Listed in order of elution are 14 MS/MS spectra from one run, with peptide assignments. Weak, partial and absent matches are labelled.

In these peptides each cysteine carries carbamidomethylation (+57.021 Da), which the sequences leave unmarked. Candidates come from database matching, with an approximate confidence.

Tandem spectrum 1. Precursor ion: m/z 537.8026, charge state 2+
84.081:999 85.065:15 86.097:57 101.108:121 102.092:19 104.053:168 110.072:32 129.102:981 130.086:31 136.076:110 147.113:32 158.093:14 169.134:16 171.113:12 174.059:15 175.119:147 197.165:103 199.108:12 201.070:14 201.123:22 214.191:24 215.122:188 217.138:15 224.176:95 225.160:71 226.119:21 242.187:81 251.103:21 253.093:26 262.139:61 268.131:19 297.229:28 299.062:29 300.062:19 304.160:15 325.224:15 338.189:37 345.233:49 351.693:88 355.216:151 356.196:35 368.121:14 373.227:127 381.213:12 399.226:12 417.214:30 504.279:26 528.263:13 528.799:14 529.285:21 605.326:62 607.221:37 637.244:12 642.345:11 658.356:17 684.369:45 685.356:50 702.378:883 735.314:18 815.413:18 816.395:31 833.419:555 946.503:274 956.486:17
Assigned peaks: K-NH3 immonium = 84.081 | L/I immonium = 86.097 | a1 = 101.108 | M immonium = 104.053 | y1-NH3 = 158.093 | PT-CO internal = 171.113 | y1 = 175.119 | PT internal = 199.108 | SL internal = 201.123 | a2 = 214.191 | b2-H2O = 224.176 | b2-NH3 = 225.160 | b2 = 242.187 | y2 = 304.160 | a3 = 345.233 | y6++ = 351.693 | b3-H2O = 355.216 | b3 = 373.227 | PTSL internal = 399.226 | y7++ = 417.214 | y4 = 504.279 | PTSLE internal = 528.263 | prec-H2O++ = 528.799 | prec-NH3++ = 529.285 | y5 = 605.326 | b6 = 658.356 | y6-H2O = 684.369 | y6-NH3 = 685.356 | y6 = 702.378 | y7-H2O = 815.413 | y7-NH3 = 816.395 | y7 = 833.419 | y8 = 946.503
Call: KLMPTSLER
Estimated probability: 0.99

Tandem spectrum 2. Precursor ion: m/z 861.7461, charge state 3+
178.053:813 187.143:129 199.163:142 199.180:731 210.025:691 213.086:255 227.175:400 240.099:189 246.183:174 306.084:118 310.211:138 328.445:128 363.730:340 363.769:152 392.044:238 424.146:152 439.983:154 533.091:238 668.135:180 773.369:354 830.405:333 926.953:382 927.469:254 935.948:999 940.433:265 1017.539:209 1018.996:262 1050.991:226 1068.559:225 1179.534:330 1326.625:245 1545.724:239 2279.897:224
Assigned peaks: a2 = 199.180 | b2 = 227.175 | y2 = 246.183 | y14++ = 773.369 | y17-H2O++ = 926.953 | y17++ = 935.948 | y8 = 940.433 | y14 = 1545.724
Call: LLEQDNPDLGYDAAKGEYVDMVK
Estimated probability: 0.90

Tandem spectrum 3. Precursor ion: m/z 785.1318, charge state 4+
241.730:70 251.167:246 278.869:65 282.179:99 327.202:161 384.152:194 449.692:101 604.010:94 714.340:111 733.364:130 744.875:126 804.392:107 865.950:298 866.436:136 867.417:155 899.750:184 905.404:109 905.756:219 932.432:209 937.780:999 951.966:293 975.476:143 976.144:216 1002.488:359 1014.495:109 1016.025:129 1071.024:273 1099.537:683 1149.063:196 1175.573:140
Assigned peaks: y4++ = 251.167 | b3 = 327.202 | PNGD internal = 384.152 | y20+++ = 714.340 | y21+++ = 733.364 | y14++ = 744.875 | y16++ = 865.950 | y25+++ = 867.417 | y27+++ = 937.780 | y18++ = 951.966 | y28+++ = 975.476 | y19++ = 1002.488 | y20++ = 1071.024 | y21++ = 1099.537 | y22++ = 1149.063
Call: VNLPNGDMVGHTGDIEATVVACEAADRAVR
Estimated probability: 0.90

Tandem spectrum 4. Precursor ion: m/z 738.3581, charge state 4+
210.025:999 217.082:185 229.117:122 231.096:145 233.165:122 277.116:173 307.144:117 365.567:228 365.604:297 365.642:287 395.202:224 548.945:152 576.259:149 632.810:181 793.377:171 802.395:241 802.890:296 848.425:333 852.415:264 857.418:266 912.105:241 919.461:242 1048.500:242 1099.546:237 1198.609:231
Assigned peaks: b2 = 217.082 | y13-H2O++ = 793.377 | y13++ = 802.395 | y13++ isotope = 802.890 | b8 = 848.425 | y7 = 857.418 | y24+++ = 912.105 | b9 = 919.461 | b10 = 1048.500 | y9 = 1099.546 | y10 = 1198.609
Call: SEGFRSLAAEEAVEFEVEIDNNNRPK
Estimated probability: 0.90

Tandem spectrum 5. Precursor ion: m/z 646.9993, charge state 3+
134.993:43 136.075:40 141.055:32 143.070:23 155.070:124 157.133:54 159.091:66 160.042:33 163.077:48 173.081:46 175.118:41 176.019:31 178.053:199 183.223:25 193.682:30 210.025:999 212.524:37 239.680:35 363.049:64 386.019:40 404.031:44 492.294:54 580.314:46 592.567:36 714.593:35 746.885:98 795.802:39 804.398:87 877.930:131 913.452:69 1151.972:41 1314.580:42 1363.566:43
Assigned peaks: a2 = 157.133 | W immonium = 159.091 | y1 = 175.118 | y11++ = 580.314 | y13++ = 746.885 | y14++ = 804.398 | y15++ = 877.930 | y16++ = 913.452
Call: LAFDFWNLRAESLSGGR
Estimated probability: 0.90

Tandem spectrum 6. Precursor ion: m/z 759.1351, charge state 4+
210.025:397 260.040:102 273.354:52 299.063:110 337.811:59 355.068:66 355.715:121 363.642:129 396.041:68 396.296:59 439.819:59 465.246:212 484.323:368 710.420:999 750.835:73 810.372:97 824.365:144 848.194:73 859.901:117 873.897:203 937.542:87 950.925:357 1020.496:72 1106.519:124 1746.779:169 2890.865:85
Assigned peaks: y6++ = 355.715 | PGPVN internal = 465.246 | y4 = 484.323 | y6 = 710.420 | b12++ = 750.835 | b13++ = 824.365 | b14++ = 873.897 | y8 = 937.542 | b16++ = 950.925 | b14 = 1746.779
Call: [Acetyl]-MDYMYGPGRHHLFVPGPVNIPEPVIR
Estimated probability: 0.90

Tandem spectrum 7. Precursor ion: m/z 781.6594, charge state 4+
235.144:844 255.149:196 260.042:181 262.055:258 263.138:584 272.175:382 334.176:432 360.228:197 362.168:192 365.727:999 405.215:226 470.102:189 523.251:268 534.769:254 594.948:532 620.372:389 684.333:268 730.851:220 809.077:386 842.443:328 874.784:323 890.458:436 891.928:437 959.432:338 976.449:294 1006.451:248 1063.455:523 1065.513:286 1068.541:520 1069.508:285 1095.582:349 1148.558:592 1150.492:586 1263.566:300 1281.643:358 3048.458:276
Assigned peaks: a2 = 235.144 | b2 = 263.138 | b3 = 334.176 | b4 = 405.215 | y10 = 1095.582 | y21++ = 1148.558 | y11 = 1281.643
Call: VYAAVPVKPSDAFPNASKWYESVASQLAK
Estimated probability: 0.60

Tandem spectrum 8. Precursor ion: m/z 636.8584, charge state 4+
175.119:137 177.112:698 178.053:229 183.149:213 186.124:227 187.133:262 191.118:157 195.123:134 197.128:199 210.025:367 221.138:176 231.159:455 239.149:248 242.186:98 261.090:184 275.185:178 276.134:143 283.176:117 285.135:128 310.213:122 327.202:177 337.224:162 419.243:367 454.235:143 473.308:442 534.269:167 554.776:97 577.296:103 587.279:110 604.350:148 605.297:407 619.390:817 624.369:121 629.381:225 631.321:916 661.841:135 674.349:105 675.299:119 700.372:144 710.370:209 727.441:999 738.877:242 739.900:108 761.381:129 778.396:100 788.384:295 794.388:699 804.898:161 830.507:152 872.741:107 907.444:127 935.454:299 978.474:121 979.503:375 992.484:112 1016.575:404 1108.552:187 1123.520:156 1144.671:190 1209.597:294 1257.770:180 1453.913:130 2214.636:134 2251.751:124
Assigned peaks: a2 = 191.118 | b3 = 276.134 | IPV internal = 310.213 | PTK internal = 327.202 | y4 = 473.308 | a6 = 577.296 | b6-H2O = 587.279 | y5 = 604.350 | b6 = 605.297 | PVLKGE internal = 624.369 | y11++ = 629.381 | b7-H2O = 700.372 | y13++ = 727.441 | y7 = 830.507 | b9 = 978.474 | y9 = 1016.575 | y10 = 1144.671 | y11 = 1257.770
Call: FAGLSEIMEIPVLKGEIIMPTKK
Estimated probability: 0.90
Looks chimeric with: IFFHGWFMGPLTEGKYPDIMR (4+), giving y1 = 175.119 | y3 = 419.243 | y4 = 534.269 | y5 = 631.321 | b6 = 788.384 | y6 = 794.388 | b7 = 935.454 | y8 = 979.503 | b9 = 1123.520 | y10 = 1209.597

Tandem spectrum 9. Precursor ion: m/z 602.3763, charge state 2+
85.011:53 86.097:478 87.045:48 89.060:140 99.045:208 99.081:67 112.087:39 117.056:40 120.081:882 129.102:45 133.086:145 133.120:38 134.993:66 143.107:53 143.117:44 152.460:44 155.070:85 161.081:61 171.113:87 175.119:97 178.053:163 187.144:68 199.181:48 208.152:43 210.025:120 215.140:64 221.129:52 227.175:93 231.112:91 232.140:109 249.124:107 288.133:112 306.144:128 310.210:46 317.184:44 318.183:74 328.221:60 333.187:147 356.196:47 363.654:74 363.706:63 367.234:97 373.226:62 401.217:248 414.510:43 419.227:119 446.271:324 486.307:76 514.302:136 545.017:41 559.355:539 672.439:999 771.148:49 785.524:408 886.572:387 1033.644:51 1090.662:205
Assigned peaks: L/I immonium = 86.097 | R-NH3 immonium = 112.087 | F immonium = 120.081 | a2 = 143.117 | b2 = 171.113 | y1 = 175.119 | TI-CO internal = 187.144 | II-CO internal = 199.181 | TI internal = 215.140 | FT-CO internal = 221.129 | II internal = 227.175 | FT-H2O internal = 231.112 | y2 = 232.140 | FT internal = 249.124 | GFT-H2O internal = 288.133 | GFT internal = 306.144 | TII-H2O internal = 310.210 | b3 = 318.183 | TII internal = 328.221 | y3 = 333.187 | b4-H2O = 401.217 | b4 = 419.227 | y4 = 446.271 | b5-H2O = 514.302 | y5 = 559.355 | y6 = 672.439 | y7 = 785.524 | y8 = 886.572 | y9 = 1033.644 | y10 = 1090.662
Call: LGFTIILLTGR
Estimated probability: 0.99

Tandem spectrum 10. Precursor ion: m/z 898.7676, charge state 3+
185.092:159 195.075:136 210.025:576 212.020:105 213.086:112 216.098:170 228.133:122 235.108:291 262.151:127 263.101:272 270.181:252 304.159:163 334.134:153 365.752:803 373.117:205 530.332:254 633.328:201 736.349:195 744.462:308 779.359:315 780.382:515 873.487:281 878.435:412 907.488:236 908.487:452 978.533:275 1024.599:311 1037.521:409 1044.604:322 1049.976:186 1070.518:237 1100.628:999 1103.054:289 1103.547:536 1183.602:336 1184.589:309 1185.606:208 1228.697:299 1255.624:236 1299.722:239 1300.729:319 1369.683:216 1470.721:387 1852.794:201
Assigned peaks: b2-H2O = 213.086 | y2 = 262.151 | b3-H2O = 373.117 | y5 = 633.328 | y6 = 780.382 | y7 = 908.487 | y8 = 1037.521 | y19++ = 1103.054 | y19++ isotope = 1103.547 | y9 = 1184.589 | y10 = 1255.624 | y11 = 1369.683 | y12 = 1470.721
Call: ETCVADASKYVTNAFEKFLEESR
Estimated probability: 0.90

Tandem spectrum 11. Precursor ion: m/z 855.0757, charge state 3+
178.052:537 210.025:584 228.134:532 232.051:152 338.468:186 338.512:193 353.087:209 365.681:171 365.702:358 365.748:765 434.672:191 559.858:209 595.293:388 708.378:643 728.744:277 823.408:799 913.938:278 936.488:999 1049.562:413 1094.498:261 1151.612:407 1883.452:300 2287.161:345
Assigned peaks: b2 = 228.134 | y4 = 595.293 | y5 = 708.378 | y6 = 823.408 | y7 = 936.488 | y8 = 1049.562
Call: VQYDPKECTYETLLDLFWSR
Estimated probability: 0.90

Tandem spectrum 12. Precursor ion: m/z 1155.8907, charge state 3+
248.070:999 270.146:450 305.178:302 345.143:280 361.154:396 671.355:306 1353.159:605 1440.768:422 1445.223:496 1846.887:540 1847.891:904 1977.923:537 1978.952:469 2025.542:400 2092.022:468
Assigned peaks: b2 = 248.070 | y3 = 305.178 | SEGA internal = 345.143 | b3 = 361.154 | y13 = 1440.768 | y27++ = 1445.223 | y17 = 1846.887 | y17 isotope = 1847.891 | y18 = 1977.923
Call: SCISEGAIIEDSLLMGADYYETATEKSLLSAK
Estimated probability: 0.60

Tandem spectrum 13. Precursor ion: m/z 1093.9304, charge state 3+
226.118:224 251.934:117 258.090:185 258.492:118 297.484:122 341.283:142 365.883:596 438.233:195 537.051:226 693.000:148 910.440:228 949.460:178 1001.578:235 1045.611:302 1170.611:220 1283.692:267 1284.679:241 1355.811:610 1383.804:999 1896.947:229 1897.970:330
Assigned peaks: PGA internal = 226.118 | PC internal = 258.090 | y3 = 438.233 | y7 = 910.440 | b9 = 1045.611 | y9 = 1170.611 | y10 = 1283.692 | a13 = 1355.811 | b13 = 1383.804 | y16 = 1896.947
Call: ALRELLFTTPGALPCLSGVILFEETLYQK
Estimated probability: 0.60

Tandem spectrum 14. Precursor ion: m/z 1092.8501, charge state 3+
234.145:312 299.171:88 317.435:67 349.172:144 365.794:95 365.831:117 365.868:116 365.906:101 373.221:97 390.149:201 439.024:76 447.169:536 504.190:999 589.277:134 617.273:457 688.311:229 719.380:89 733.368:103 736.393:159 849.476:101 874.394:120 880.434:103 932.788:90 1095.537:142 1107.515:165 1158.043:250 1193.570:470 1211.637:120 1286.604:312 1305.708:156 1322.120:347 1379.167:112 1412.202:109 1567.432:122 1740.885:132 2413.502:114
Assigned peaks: y2 = 234.145 | GGLA internal = 299.171 | y3 = 349.172 | y7 = 733.368 | y8 = 880.434 | y10 = 1095.537 | y19++ = 1107.515 | y20++ = 1158.043 | y21++ = 1193.570 | y22++ = 1286.604 | y23++ = 1322.120 | y15 = 1740.885
Call: CFVGGLAWATNDEDLQRTFSQFGDVIDSK
Estimated probability: 0.90

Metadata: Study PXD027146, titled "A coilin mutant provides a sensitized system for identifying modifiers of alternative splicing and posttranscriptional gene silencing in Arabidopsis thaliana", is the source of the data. The sample comes from Arabidopsis thaliana. The sample: strain: Col-0; material: seedlings; time: 2 weeks old. The proteins were cleaved with trypsin. Recorded with HCD fragmentation (instrument: Q Exactive).